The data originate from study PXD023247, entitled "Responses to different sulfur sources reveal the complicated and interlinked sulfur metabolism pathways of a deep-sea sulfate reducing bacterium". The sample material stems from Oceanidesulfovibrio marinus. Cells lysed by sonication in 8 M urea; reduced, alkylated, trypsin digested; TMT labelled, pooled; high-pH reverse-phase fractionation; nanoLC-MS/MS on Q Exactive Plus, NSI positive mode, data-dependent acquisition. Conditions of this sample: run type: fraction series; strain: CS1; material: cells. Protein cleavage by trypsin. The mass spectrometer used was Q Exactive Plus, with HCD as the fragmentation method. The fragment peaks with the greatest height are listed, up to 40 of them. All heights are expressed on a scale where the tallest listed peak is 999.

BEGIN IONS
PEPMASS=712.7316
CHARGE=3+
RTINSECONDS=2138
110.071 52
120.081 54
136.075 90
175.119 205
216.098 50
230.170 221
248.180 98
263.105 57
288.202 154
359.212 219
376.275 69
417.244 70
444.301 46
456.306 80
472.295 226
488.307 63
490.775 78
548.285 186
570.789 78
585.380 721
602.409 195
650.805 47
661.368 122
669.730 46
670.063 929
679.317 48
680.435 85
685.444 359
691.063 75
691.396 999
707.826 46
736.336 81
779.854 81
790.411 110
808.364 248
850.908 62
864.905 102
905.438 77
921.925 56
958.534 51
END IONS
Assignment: [TMT6plex]-M[Oxidation]AGLK[TMT6plex]PAGVIC[Carbamidomethyl]EIM[Oxidation]R
Confidence: 60%
Ion assignments: 175.119 = y(1)+; 230.170 = cleaved tag; 488.307 = b(5)++; 691.396 = precursor-CH4SO+++